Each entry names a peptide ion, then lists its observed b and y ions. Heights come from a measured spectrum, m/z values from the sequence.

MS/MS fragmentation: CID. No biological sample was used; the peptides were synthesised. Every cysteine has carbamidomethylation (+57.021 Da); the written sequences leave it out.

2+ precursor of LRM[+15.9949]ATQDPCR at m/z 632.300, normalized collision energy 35
270.192	1	b2
295.160	1	b5 2+
335.150	1	y2
338.148	1	y5 2+
388.671	1	y6 2+
417.228	1	b3
432.202	100	y3
488.265	1	b4
497.708	1	y8 2+
545.244	2	b9 2+
547.229	2	y4
575.758	3	y9 2+
589.313	1	b5
717.371	1	b6
776.336	2	y6
832.398	98	b7
847.373	1	y7
994.408	3	y8
1089.482	1	b9

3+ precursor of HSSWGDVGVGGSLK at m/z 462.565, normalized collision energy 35
147.113	5	y1
174.118	1	y3 2+
225.098	1	b2
231.140	1	y5 2+
260.197	5	y2
278.119	1	b5 2+
280.674	6	y6 2+
309.184	16	y7 2+
312.130	4	b3
335.633	9	b6 2+
347.229	6	y3
358.719	21	y8 2+
385.167	85	b7 2+
404.250	19	y4
413.678	47	b8 2+
416.232	6	y9 2+
463.212	1	b9 2+
491.723	19	b10 2+
498.210	4	b4
520.233	3	b11 2+
555.231	5	b5
560.340	19	y6
563.749	6	b12 2+
581.299	4	y12 2+
617.362	100	y7
620.291	12	b13 2+
624.815	8	y13 2+
670.258	41	b6
716.430	4	y8
769.326	13	b7
826.348	28	b8
831.457	1	y9
888.479	1	y10

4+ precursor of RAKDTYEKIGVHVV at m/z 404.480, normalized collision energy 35
118.086	1	y1
178.624	1	b3 2+
191.443	1	b5 3+
217.155	4	y2
227.145	2	y4 2+
228.146	1	b2
236.137	5	b4 2+
251.166	1	y7 3+
255.655	1	y5 2+
286.661	1	b5 2+
294.180	1	y8 3+
312.197	7	y6 2+
354.214	4	y3
356.240	4	b3
368.193	3	b6 2+
369.205	7	b9 3+
376.245	1	y7 2+
382.217	3	y10 3+
388.212	3	b10 3+
420.559	1	y11 3+
421.235	1	b11 3+
432.714	3	b7 2+
440.766	2	y8 2+
453.282	2	y4
466.921	100	b12 3+
471.267	4	b4
496.762	10	b8 2+
499.944	63	b13 3+
510.303	9	y5
522.298	7	y9 2+
553.304	1	b9 2+
572.315	1	b5
572.822	6	y10 2+
623.388	2	y6
630.335	2	y11 2+
631.349	1	b11 2+
694.383	1	y12 2+
699.878	2	b12 2+
729.901	1	y13 2+
735.378	1	b6
749.412	1	b13 2+
751.482	1	y7
864.421	2	b7
880.525	1	y8
992.516	1	b8
1043.588	1	y9

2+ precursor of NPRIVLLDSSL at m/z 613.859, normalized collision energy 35
212.103	1	b2
219.134	14	y2
306.166	10	y3
347.224	1	b6 2+
368.204	3	b3
421.193	34	y4
461.279	8	b8 2+
481.288	6	b4
504.795	11	b9 2+
508.311	1	y9 2+
534.277	43	y5
548.311	43	b10 2+
556.837	7	y10 2+
580.357	45	b5
647.361	32	y6
693.441	44	b6
746.429	4	y7
806.525	100	b7
859.513	1	y8
921.552	30	b8
1008.584	15	b9
1015.615	1	y9
1095.616	5	b10

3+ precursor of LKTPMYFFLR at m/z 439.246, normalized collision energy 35
144.605	1	y2 2+
172.121	1	b3 2+
175.119	17	y1
218.139	9	y3 2+
220.647	1	b4 2+
242.186	7	b2
286.167	11	b5 2+
288.203	29	y2
291.674	62	y4 2+
343.234	4	b3
367.699	43	b6 2+
373.205	50	y5 2+
435.271	32	y3
440.287	1	b4
487.252	4	y7 2+
514.767	11	b8 2+
537.776	31	y8 2+
571.309	23	b9 2+
571.327	23	b5
582.340	100	y4
601.823	20	y9 2+
734.391	19	b6
745.403	29	y5
876.444	1	y6
881.459	4	b7
1028.527	1	b8
1074.544	1	y8

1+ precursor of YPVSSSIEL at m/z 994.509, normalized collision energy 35
360.192	8	b3
374.229	2	y3
447.224	10	b4
461.261	2	y4
534.256	9	b5
548.293	1	y5
621.288	14	b6
635.325	13	y6
734.372	54	b7
734.393	54	y7
831.446	9	y8
863.415	100	b8

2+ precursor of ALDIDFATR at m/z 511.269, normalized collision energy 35
175.119	2	y1
185.128	21	b2
276.167	9	y2
300.155	28	b3
305.153	1	y5 2+
347.204	10	y3
361.695	1	y6 2+
413.239	20	b4
419.209	6	y7 2+
475.751	8	y8 2+
494.272	20	y4
528.266	10	b5
609.299	64	y5
675.335	6	b6
722.383	27	y6
746.372	8	b7
837.410	100	y7
847.420	4	b8
950.494	1	y8

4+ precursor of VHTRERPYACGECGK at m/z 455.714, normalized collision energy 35
147.113	1	y1
165.433	1	b4 3+
182.586	1	y3 2+
204.134	2	y2
208.447	1	b5 3+
237.135	8	b2
247.645	1	b4 2+
260.481	1	b6 3+
275.618	1	y5 2+
292.831	1	b7 3+
312.167	1	b5 2+
338.182	4	b3
347.186	7	b8 3+
355.633	7	y6 2+
364.165	16	y3
370.865	12	b9 3+
390.217	1	b6 2+
391.152	6	y7 2+
399.843	1	y10 3+
424.208	8	b10 3+
442.857	9	y11 3+
443.216	9	b11 3+
486.230	10	b12 3+
493.208	9	y4
494.283	3	b4
494.891	3	y12 3+
520.275	9	b8 2+
521.210	4	y9 2+
528.573	100	y13 3+
550.229	33	y5
555.794	35	b9 2+
558.581	4	b14 3+
574.260	52	y14 3+
599.261	2	y10 2+
623.326	1	b5
635.809	10	b10 2+
663.782	1	y11 2+
664.320	13	b11 2+
710.260	5	y6
728.841	13	b12 2+
781.297	1	y7
792.356	1	y13 2+
808.856	1	b13 2+
837.367	1	b14 2+
876.480	1	b7
944.360	1	y8
1039.543	1	b8
1041.413	1	y9

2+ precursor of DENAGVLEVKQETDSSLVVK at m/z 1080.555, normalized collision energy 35
345.250	8	y3
359.120	11	b3
430.157	11	b4
458.334	14	y4
487.178	15	b5
528.272	5	b10 2+
545.366	16	y5
553.290	4	y10 2+
586.247	18	b6
592.301	6	b11 2+
617.338	10	y11 2+
632.398	78	y6
699.331	14	b7
707.346	13	b13 2+
731.393	6	y13 2+
747.425	21	y7
787.935	26	y14 2+
808.376	9	b15 2+
828.373	82	b8
837.470	13	y15 2+
848.472	37	y8
851.892	13	b16 2+
865.980	28	y16 2+
901.499	35	y17 2+
908.434	18	b17 2+
927.442	32	b9
957.968	21	b18 2+
958.520	60	y18 2+
977.515	49	y9
1007.502	27	b19 2+
1023.042	100	y19 2+
1105.573	62	y10
1183.595	21	b11
1233.668	92	y11
1312.638	34	b12
1332.737	62	y12
1413.686	11	b13
1461.780	76	y13
1528.713	51	b14
1574.864	81	y14
1673.932	5	y15
1702.777	6	b16
1730.953	14	y16
1801.991	3	y17
1815.861	8	b17
1914.929	24	b18
1916.033	10	y18